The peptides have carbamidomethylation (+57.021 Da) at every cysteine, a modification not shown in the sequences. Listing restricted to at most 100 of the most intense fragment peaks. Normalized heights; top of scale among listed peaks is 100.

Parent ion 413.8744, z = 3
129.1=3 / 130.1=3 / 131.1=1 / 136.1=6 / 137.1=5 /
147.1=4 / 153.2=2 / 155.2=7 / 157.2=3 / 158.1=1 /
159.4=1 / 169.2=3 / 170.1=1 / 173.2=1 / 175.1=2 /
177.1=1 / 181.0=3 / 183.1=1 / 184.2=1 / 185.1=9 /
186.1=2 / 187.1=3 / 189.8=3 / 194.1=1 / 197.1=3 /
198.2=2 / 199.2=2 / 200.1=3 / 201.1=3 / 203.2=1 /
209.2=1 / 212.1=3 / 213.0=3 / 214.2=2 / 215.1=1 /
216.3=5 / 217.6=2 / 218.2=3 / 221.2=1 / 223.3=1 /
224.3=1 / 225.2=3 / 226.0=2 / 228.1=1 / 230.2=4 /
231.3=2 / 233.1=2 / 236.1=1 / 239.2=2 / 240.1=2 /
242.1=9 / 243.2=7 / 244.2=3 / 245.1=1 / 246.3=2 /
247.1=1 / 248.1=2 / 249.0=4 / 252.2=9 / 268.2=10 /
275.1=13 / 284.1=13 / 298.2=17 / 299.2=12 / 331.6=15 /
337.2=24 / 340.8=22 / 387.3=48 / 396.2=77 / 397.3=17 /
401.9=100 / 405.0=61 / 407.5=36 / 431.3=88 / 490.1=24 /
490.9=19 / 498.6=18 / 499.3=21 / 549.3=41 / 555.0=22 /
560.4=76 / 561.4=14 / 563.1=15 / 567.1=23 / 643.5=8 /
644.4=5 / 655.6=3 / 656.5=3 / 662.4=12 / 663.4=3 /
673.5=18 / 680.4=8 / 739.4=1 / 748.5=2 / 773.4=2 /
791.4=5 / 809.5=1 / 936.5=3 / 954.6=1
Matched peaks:
431.3,y3
396.2,b7-H2O 2+
560.4,y4
405.0,b7 2+
549.3,b5-H2O
337.2,y5 2+
567.1,b5
340.8,b6 2+
673.5,y5
331.6,b6-H2O 2+
561.4,y4 iso1
275.1,b5-H2O 2+
284.1,b5 2+
662.4,b6-H2O
268.2,y2
680.4,b6
155.2,y1
136.1,immonium Y
249.0,b2-H2O
663.4,b6-H2O iso1
Rank 1: EHQGDLEYLK[+8.0142] (confident)
Modifications: a heavy SILAC label on K10
Precursor error: -0.7 ppm
Bond coverage: 5 of 9
Measured neutral mass: 1238.601 Da

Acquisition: Taxon: Staphylococcus aureus subsp. aureus str. Newman. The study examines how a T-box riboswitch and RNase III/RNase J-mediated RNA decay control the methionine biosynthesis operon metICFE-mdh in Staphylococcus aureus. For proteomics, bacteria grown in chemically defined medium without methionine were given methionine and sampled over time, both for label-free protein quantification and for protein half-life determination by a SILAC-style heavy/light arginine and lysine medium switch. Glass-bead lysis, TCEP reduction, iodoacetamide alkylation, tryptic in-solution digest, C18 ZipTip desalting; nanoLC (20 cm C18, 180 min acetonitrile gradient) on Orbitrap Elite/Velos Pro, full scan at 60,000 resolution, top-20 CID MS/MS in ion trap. Sample details: strain: Newman; material: cells; medium: chemically defined medium without methionine; treatment: methionine addition after methionine deprivation; dose: 10 mM methionine. The protease here was trypsin. Fragment masses are of low resolution, good to about 0.5 m/z.